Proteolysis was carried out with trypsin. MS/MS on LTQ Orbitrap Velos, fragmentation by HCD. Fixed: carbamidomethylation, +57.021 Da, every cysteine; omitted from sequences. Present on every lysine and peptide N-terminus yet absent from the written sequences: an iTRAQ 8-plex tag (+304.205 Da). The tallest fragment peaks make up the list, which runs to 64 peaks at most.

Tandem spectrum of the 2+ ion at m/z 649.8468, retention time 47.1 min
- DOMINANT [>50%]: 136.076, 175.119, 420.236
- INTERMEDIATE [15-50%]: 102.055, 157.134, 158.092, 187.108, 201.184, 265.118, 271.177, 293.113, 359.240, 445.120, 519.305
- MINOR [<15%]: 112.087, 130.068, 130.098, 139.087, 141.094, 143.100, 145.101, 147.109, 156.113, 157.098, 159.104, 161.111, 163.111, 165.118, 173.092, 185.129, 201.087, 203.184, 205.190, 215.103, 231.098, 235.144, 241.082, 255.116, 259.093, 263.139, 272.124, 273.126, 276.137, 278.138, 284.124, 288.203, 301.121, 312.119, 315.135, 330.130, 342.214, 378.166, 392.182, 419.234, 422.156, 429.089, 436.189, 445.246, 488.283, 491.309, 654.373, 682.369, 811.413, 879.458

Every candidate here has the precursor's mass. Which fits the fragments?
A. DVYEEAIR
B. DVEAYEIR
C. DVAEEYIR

A, peptide DVYEEAIR. Matched b and y ions: 9 for A, 5 for B and 5 for C.

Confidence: 99%
Annotated peaks: 102.055: imm(E) | 112.087: imm(R-NH3) | 136.076: imm(Y) | 157.134: int. AI-CO | 158.092: y1-NH3 | 173.092: int. EA-CO | 175.119: y1 | 185.129: int. AI | 201.087: int. EA | 231.098: int. EE-CO | 235.144: int. VY-CO | 241.082: int. EE-H2O | 259.093: int. EE | 263.139: int. VY | 265.118: int. YE-CO | 271.177: y2-NH3 | 288.203: y2 | 293.113: int. YE | 312.119: int. EEA-H2O | 330.130: int. EEA | 342.214: y3-NH3 | 359.240: y3 | 392.182: int. VYE | 420.236: b1 | 422.156: int. YEE | 488.283: y4 | 491.309: a2 | 519.305: b2 | 654.373: a3 | 682.369: b3 | 811.413: b4 | 879.458: y7